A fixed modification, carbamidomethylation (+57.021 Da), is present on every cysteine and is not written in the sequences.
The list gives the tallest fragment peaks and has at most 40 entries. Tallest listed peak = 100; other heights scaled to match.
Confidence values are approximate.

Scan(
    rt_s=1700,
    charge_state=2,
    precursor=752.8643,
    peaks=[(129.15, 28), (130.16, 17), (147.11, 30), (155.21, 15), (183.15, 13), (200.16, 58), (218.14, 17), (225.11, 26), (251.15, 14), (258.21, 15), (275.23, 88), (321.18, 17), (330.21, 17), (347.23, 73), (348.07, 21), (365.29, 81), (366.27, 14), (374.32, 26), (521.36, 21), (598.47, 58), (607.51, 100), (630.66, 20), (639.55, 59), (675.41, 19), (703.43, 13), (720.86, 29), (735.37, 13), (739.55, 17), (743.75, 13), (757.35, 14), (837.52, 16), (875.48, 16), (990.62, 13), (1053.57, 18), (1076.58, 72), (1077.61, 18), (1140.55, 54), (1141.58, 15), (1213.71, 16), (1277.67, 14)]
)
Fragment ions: y1-H2O = 129.15; y1 = 147.11; a2 = 200.16; y2 = 218.14; y3-NH3 = 258.21; y3 = 275.23; b3-H2O = 347.23; b3 = 365.29; b3 isotope = 366.27; y4 = 374.32; y5 = 521.36; y12++ = 639.55; y7 = 739.55; p-H2O++ = 743.75; b8 = 837.52; y10 = 1053.57; y11 = 1140.55; y11 isotope = 1141.58; y12 = 1277.67
Best candidate: NIHSNAEAM[+15.9949]FVGAK (0.99)
PTMs: oxidation on M9
Molecular formula: C64H101N19O21S
Precursor mass error: +0.0 ppm
Matched intensity: 55%
Protein match: Putative ligase MSMEG_5435/MSMEI_5285 (MSMEG_5435, A0R3D6)

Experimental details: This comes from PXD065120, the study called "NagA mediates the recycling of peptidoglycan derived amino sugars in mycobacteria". The material is from Mycolicibacterium smegmatis. Proteins were subjected to digestion with trypsin. Acquisition was done on Orbitrap Fusion. Expect fragment mass errors of up to 0.5 m/z.